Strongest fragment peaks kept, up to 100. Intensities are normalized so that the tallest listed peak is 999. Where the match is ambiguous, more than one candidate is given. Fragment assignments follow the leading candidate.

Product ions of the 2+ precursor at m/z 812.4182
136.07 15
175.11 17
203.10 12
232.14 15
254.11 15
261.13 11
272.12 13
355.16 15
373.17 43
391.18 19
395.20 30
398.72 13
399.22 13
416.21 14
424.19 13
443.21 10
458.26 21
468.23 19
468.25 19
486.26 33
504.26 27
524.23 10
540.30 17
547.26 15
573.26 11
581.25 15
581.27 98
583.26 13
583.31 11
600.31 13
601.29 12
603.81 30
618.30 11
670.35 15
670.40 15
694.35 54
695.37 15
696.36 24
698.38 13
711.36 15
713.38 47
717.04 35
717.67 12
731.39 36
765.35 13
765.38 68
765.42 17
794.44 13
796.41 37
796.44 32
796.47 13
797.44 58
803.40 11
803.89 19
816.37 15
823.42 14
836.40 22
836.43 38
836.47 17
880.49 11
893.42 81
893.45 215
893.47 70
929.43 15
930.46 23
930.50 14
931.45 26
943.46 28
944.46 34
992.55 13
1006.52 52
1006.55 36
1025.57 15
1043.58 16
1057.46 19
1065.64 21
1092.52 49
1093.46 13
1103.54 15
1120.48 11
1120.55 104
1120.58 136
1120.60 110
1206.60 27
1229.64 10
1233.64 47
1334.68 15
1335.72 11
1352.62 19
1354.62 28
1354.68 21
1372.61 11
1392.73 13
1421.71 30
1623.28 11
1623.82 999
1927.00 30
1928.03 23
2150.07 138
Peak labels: 175.11 y1 +R; 232.14 y2 +G; 395.20 y3 +Y; 524.23 y4 +E; 581.27 y5 +G; 694.35 y6 +L; 765.38 y7 +A; 836.43 y8 +A; 893.45 y9 +G; 1006.52 y10 +L; 1120.58 y11 +N; 1233.64 y12 +I; 1334.68 y13 +T; 1421.71 y14 +S; 711.36 y14²⁺; 203.10 b2 +TT; 391.18 b4 +ST; 504.26 b5 +I; 618.30 b6 +N; 731.39 b7 +L; 930.50 b10 +GAA; 1043.58 b11 +L; 1229.64 b13 +GE; 1392.73 b14 +Y; 1103.54 y11-NH3; 272.12 b3-H2O; 373.17 b4-H2O; 486.26 b5-H2O; 600.31 b6-H2O; 601.29 b6-NH3; 713.38 b7-H2O; 1025.57 b11-H2O; 803.40 prec-H2O²⁺; 803.89 prec-NH3²⁺; 1623.82 prec; 416.21 internal STIN; 136.07 Imm-Y
Peptide call: TTSTINLGAALGEYGR
Estimated probability: 99%
Alternative assignments: none in contention
Modifications: none
Chemical formula: C69H114N20O25
Monoisotopic mass: 1622.8264 Da
Error: -2.8 ppm
Measured neutral mass: 1622.822 Da

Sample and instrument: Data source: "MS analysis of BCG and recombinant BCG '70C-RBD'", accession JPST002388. Recorded for this sample: organism: Mycobacterium bovis BCG; medium: Sauton medium; extract: SDS-PAGE gel band, in-gel trypsin digest. enzyme=trypsin. The instrument used was TripleTOF 5600.